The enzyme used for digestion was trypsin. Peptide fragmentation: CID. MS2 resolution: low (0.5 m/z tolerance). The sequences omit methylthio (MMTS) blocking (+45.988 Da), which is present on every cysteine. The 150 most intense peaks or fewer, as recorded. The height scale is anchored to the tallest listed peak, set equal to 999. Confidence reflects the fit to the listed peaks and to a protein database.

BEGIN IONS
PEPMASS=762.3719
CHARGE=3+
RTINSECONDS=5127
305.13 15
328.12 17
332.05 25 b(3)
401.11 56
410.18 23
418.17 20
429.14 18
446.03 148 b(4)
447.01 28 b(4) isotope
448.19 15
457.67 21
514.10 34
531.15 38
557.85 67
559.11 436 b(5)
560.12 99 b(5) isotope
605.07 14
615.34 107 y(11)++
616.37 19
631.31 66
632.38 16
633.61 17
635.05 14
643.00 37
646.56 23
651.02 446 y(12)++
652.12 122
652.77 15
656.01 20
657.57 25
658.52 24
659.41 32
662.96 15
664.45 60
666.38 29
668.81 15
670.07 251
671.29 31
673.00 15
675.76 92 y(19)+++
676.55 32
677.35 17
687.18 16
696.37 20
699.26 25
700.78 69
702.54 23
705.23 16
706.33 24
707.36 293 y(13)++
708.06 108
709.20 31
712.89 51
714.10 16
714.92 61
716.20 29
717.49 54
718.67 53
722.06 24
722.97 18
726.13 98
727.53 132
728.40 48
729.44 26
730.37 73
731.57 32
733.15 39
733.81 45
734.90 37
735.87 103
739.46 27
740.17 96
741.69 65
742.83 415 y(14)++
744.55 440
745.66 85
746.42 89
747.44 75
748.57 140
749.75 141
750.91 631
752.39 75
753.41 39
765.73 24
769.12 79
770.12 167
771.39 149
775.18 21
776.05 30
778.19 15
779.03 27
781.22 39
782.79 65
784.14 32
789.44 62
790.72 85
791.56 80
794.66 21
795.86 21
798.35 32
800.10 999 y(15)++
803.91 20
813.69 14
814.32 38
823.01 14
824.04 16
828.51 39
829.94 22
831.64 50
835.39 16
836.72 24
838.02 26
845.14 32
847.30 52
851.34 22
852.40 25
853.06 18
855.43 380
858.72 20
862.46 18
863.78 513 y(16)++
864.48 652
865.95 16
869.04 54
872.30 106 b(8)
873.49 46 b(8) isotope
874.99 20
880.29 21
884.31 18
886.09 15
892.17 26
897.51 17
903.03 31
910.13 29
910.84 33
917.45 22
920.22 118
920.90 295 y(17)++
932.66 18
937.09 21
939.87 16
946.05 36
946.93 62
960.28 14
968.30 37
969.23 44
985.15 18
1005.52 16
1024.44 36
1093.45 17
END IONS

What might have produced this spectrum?
1) [-17.0265]-QCANLQNAIADAEQRGELALK 99%

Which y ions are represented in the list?
y11, y12, y13, y14, y15, y16, y17 and y19.